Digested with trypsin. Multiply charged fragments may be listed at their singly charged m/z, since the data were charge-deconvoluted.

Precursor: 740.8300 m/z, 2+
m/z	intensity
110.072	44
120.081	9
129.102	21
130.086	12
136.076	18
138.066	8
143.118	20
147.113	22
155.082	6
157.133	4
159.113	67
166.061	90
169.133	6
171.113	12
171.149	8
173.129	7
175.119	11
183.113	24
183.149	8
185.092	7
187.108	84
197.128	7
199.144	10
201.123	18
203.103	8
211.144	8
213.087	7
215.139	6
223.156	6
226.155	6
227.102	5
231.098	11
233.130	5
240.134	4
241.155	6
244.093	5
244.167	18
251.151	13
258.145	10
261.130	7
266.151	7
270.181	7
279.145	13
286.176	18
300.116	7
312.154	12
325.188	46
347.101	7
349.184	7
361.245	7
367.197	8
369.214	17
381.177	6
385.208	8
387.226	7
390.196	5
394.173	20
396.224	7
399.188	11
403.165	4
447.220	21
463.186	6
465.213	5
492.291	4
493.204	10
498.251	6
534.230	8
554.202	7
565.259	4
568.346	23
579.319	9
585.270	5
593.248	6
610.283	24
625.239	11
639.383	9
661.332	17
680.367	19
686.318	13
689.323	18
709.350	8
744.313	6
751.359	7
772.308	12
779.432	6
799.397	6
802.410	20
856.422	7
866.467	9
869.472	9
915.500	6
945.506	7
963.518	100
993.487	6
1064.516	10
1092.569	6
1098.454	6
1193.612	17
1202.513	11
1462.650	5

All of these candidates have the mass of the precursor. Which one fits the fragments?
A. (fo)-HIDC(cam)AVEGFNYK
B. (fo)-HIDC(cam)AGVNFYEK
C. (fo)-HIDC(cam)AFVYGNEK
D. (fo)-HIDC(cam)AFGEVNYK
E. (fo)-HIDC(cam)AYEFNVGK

It is C, (fo)-HIDC(cam)AFVYGNEK. Matching the b and y ions to the spectrum gives 8 for A, 9 for B, 13 for C, 10 for D and 8 for E.

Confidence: 90%
Annotation: [(147.113, "y1"), (390.196, "y3"), (447.220, "y4"), (610.283, "y5"), (709.350, "y6"), (856.422, "y7"), (1202.513, "y10"), (166.061, "b1"), (279.145, "b2"), (394.173, "b3"), (554.202, "b4"), (625.239, "b5"), (772.308, "b6"), (129.102, "y1-H2O"), (130.086, "y1-NH3"), (258.145, "y2-H2O"), (138.066, "a1"), (251.151, "a2"), (744.313, "a6"), (347.101, "internal DC(cam)A"), (110.072, "imm. H"), (120.081, "imm. F"), (136.076, "imm. Y")]